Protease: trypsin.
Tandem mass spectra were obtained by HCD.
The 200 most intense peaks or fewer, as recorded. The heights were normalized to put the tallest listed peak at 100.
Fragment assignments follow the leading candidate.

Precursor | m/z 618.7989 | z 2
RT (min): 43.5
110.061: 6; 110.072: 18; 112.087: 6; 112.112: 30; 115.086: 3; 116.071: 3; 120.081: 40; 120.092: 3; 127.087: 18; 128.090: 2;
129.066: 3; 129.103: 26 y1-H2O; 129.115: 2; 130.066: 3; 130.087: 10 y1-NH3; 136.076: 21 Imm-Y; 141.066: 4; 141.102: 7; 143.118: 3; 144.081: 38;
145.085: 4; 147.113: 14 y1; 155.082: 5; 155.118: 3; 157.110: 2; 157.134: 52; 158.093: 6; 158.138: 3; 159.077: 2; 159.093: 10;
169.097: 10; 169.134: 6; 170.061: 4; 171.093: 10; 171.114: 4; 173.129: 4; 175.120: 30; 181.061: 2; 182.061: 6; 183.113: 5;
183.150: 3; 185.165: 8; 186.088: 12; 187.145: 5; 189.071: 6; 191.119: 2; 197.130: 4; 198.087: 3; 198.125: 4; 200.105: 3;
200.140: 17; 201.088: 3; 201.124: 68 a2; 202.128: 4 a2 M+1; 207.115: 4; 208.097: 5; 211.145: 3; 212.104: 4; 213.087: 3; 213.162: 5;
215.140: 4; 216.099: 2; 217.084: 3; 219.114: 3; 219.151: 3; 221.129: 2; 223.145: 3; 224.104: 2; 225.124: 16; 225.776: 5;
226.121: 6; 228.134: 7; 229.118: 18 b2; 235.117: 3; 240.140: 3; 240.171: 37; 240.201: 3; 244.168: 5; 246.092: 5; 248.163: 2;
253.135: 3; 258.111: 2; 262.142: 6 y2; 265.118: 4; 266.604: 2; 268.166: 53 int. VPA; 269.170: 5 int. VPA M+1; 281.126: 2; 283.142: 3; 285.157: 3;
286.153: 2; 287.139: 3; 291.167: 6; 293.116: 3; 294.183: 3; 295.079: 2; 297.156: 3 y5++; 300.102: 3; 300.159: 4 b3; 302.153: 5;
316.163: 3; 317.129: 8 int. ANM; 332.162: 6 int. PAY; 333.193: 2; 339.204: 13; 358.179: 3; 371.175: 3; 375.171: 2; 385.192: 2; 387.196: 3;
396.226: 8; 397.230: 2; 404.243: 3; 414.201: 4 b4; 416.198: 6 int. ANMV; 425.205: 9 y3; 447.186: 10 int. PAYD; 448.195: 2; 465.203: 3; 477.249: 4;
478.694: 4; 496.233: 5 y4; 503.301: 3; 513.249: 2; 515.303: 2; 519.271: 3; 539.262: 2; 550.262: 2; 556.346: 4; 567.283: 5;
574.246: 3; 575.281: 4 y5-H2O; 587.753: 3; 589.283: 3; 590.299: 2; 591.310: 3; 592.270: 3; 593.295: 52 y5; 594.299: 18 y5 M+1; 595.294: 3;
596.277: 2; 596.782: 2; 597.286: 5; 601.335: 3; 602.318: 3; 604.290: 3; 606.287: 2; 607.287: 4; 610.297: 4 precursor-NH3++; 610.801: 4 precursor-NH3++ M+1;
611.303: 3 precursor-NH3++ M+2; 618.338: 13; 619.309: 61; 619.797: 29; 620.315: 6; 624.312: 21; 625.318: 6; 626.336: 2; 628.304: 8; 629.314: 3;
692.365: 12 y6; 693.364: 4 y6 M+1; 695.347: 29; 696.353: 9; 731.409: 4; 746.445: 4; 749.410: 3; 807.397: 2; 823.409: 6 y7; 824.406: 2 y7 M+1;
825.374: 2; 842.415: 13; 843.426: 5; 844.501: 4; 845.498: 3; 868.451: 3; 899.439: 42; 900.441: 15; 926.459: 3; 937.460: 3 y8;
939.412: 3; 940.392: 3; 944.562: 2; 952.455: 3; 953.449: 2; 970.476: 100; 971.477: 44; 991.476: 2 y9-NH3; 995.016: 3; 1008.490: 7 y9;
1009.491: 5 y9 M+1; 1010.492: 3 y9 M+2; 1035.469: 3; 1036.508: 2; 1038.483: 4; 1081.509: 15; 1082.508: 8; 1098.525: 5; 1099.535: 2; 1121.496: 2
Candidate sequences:
1. N[+0.9840]IANMVPAYDK (0.99)
Mods: deamidation on N1; Elemental formula: C54H85N13O18S; Calculated mass: 1235.5856 Da; Error: -1.9 ppm; Bond coverage: 9 of 10; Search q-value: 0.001; Measured neutral mass: 1235.583 Da; Order taken from the database: N1-I2